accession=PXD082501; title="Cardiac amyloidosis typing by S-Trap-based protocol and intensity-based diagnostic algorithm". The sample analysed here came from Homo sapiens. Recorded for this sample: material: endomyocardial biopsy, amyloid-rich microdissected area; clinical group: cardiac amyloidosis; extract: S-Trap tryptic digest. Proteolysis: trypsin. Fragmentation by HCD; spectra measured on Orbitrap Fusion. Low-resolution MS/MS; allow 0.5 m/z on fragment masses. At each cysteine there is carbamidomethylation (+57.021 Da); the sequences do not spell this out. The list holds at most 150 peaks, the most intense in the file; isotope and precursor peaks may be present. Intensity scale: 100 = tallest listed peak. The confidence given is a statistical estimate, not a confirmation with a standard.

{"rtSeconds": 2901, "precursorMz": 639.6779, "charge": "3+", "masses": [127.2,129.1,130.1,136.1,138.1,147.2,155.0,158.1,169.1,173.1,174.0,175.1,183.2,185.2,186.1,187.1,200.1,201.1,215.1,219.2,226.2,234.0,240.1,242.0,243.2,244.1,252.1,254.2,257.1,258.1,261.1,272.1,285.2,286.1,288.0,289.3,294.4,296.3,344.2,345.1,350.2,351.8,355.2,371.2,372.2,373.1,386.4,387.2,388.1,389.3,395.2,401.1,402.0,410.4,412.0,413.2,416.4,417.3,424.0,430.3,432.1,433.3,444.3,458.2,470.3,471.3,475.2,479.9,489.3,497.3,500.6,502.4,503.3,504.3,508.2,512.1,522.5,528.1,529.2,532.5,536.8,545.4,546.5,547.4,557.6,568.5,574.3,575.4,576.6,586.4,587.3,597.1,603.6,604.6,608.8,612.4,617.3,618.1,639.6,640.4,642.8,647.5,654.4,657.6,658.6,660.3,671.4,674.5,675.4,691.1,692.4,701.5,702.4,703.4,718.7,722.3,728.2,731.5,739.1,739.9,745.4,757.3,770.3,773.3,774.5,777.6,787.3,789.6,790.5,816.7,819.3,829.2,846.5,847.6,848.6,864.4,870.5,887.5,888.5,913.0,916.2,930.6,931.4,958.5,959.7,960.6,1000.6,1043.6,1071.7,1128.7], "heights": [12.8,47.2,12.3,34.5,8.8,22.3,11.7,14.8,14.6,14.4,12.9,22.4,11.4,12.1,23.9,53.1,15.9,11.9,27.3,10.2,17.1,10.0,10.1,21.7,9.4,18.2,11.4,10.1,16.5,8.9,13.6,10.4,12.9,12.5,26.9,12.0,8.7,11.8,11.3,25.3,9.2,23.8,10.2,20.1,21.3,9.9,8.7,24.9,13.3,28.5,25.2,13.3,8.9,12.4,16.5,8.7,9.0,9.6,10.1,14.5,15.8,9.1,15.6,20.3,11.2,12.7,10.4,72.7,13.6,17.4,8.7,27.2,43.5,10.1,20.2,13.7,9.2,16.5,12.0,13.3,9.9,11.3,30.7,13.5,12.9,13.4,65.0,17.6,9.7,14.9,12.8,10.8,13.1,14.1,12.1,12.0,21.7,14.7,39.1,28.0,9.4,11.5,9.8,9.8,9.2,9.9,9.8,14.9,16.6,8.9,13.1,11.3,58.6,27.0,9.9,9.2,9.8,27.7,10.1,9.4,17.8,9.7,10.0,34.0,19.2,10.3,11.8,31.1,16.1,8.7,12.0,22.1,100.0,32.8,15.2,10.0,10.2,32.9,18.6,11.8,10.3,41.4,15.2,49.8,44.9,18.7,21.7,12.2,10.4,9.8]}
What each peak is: y1 at 147.2, y2 at 261.1, y3 at 389.3, y4 at 502.4, y5 at 692.4, y6 at 789.6, y7 at 846.5, b2 at 285.2, b4 at 503.3, b5 at 574.3, b6 at 702.4, b8 at 887.5, b8 2+ at 444.3, b9 at 958.5, b9 2+ at 479.9, b10 at 1071.7, b11 at 1128.7, b15 2+ at 829.2, y3-H2O at 371.2, a1 or y1-H2O at 129.1, y5-H2O or a6 at 674.5, b4 isotope at 504.3, b5 isotope at 575.4, b6 isotope at 703.4, y6 isotope at 790.5, y7 isotope at 847.6, b8 isotope at 888.5
Best match: RQFAAQANAIGPW(+3.99)IQNK - very likely
Mods: oxidation to kynurenine on W13; Formula: C85H133N27O24; Calculated mass: 1916.0017 Da; Intensity explained: 31%; Cleavages seen: 13 of 16; Protein's organism: Homo sapiens; Residues whose order the peaks leave open: R1-Q2, F3-A4, A7-N8